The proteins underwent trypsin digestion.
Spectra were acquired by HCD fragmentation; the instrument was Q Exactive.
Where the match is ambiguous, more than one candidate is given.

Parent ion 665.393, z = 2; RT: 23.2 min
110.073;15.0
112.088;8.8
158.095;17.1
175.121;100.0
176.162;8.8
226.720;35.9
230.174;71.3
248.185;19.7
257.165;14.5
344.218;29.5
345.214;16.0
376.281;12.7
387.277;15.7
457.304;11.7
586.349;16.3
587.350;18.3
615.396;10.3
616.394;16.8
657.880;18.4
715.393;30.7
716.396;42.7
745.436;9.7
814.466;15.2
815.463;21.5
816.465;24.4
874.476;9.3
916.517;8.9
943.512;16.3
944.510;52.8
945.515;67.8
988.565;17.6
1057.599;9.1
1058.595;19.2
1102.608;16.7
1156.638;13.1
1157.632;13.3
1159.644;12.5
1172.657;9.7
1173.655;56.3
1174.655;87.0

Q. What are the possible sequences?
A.
1) (+229.16)-NLEEVEIVR, secure, 99%

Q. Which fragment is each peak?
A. 112.088 (R-NH3 immonium) | 158.095 (y1-NH3) | 175.121 (y1) | 230.174 (whole tag) | 257.165 (y2-NH3) | 344.218 (b1) | 387.277 (y3) | 457.304 (b2) | 586.349 (b3) | 615.396 (y5) | 715.393 (b4) | 814.466 (b5) | 943.512 (b6)

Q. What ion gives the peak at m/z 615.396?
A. m/z 615.396: y5, the last 5 residues (VEIVR), charge 1+.

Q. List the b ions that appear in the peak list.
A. b1, b2, b3, b4, b5 and b6.

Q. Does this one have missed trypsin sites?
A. Missed cleavages: none.

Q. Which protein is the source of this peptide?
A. glutathione transferase (AXX17_At2g25570, A0A178VUI4), residues 193 to 201; number of other genes with the same peptide: 1.